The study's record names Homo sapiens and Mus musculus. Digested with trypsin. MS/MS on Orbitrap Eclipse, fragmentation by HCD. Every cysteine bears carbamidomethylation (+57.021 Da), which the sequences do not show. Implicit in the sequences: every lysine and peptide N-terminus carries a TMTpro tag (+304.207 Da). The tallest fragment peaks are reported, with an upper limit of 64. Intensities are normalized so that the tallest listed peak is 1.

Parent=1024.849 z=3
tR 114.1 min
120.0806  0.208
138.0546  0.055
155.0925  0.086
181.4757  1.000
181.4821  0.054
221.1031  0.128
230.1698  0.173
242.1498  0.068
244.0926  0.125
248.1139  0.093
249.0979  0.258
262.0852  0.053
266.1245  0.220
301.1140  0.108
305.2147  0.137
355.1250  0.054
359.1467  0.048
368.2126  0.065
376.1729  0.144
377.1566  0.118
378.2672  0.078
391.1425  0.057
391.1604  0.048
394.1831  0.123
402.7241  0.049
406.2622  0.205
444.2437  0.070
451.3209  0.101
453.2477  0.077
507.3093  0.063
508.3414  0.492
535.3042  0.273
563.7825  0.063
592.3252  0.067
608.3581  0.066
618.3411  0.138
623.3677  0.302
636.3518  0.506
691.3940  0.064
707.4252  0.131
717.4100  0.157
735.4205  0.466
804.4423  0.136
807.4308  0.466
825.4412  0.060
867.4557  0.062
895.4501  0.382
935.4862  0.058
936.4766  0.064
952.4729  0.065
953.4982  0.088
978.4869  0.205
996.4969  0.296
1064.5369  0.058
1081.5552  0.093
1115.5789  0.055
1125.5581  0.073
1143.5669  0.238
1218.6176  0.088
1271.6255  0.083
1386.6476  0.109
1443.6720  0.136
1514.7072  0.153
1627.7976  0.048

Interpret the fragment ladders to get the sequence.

Neutral precursor mass: 3071.525 Da, from m/z 1024.849 at charge 3+.

The y ions, taken from the C-terminus, build up from water plus a proton (19.018):
y1 451.3209: +432.3031 = K(+304.21)
y2 508.3414: +57.0205 = G
y3 623.3677: +115.0263 = D
y? 825.4412: +202.0735 = a gap that fits A + M, or D + S (order open)
y? 953.4982: +128.0570 = Q
y? 1081.5552: +128.0570 = Q
y? 1218.6176: +137.0624 = H
Taking the last y ion from MH+ leaves 1853.91 = a gap, not read here

Reading from the N-terminal end, the b series starts at a proton (1.007):
b1 406.2622: +405.2549 = T with the terminal +304.21
b2 535.3042: +129.0420 = E
b3 636.3518: +101.0476 = T
b4 735.4205: +99.0687 = V
b5 895.4501: +160.0296 = C(+57.02)
b6 996.4969: +101.0468 = T
b7 1143.5669: +147.0700 = F
b8 1271.6255: +128.0586 = Q
b9 1386.6476: +115.0221 = D
b10 1443.6720: +57.0244 = G
b11 1514.7072: +71.0352 = A
b12 1627.7976: +113.0904 = L/I

The complement of y 1218.6176 lies 227.12 from b 1627.7976: a gap that fits A + R, or L/I + N, or Q + V (order open)

Partial sequence: TETVCTFQDGAL<gap 227.12>HQQ<gap 202.0735>DGK. Mass does not tell L from I, so L stands for either.

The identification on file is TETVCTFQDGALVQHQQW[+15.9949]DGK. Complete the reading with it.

227.12 Da is VQ, whose residues add up to 227.127.
202.0735 Da is W[+15.9949], whose residues add up to 202.074.
The peptide's calculated mass is 3071.527 Da.

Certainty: high
Matched peaks:
- 451.3209: y1
- 508.3414: y2
- 623.3677: y3
- 825.4412: y4
- 953.4982: y5
- 1081.5552: y6
- 1218.6176: y7
- 406.2622: b1
- 535.3042: b2
- 636.3518: b3
- 735.4205: b4
- 895.4501: b5
- 996.4969: b6
- 1143.5669: b7
- 1271.6255: b8
- 1386.6476: b9
- 1443.6720: b10
- 1514.7072: b11
- 1627.7976: b12
- 807.4308: y4-H2O
- 935.4862: y5-H2O
- 936.4766: y5-NH3
- 1064.5369: y6-NH3
- 618.3411: b3-H2O
- 717.4100: b4-H2O
- 978.4869: b6-H2O
- 1125.5581: b7-H2O
- 378.2672: a1
- 507.3093: a2
- 608.3581: a3
- 707.4252: a4
- 867.4557: a5
- 1115.5789: a7
- 242.1498: int. GAL
- 244.0926: int. QD
- 262.0852: int. CT
- 266.1245: int. QH
- 301.1140: int. QDG
- 391.1604: int. FQD
- 394.1831: int. QHQ
- 120.0806: imm F
- 305.2147: cleaved tag